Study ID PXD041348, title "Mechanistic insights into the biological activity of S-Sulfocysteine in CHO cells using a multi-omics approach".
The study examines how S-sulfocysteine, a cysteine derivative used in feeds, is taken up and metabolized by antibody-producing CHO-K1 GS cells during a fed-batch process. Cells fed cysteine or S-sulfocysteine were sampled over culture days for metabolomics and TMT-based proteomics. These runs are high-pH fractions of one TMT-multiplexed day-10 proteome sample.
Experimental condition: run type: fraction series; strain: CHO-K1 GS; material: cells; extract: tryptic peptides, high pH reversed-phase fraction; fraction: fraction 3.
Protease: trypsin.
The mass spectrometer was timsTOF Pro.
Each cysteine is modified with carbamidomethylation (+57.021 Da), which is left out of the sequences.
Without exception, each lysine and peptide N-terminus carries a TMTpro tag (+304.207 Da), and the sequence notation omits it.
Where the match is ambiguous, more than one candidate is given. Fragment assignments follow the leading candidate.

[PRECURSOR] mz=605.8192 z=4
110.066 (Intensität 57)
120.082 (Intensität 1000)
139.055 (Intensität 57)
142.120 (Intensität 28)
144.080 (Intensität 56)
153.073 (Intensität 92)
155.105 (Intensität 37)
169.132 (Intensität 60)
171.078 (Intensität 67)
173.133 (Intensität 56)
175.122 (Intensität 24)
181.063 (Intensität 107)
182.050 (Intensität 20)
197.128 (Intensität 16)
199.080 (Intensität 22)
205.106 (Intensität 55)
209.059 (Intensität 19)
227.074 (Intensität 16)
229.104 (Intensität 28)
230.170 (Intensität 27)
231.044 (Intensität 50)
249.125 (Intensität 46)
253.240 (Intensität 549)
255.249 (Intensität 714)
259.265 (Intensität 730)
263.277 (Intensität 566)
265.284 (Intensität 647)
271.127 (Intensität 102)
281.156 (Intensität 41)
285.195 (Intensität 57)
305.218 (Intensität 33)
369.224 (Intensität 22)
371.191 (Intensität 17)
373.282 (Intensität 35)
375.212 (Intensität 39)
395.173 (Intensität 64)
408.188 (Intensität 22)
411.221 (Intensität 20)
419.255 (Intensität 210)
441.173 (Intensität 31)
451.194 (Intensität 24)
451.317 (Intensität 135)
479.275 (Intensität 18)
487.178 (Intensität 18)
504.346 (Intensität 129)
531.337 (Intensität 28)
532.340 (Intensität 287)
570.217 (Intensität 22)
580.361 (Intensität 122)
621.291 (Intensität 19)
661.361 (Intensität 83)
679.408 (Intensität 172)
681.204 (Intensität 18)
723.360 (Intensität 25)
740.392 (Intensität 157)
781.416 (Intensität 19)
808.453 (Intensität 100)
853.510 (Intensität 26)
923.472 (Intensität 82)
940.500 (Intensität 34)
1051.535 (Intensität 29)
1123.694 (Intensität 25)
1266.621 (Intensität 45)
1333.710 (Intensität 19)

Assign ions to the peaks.
y(1) +K 451.317 | y(2) +E 580.361 | y(3) +C 740.392 | y(5) +SI 940.500 | b(1) +N 419.255 | b(2) +L 532.340 | b(3) +F 679.408 | b(4) +E 808.453 | b(5) +D 923.472 | b(6) +Q 1051.535 | b(8) +NT 1266.621 | y(3)-NH3 723.360 | a(2) 504.346 | EDQN internal 487.178 | imm. F 120.082

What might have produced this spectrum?
NLFEDQNTLTSICEK [confident, 99%]

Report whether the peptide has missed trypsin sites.
None were missed.

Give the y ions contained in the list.
y1, y2, y3 and y5.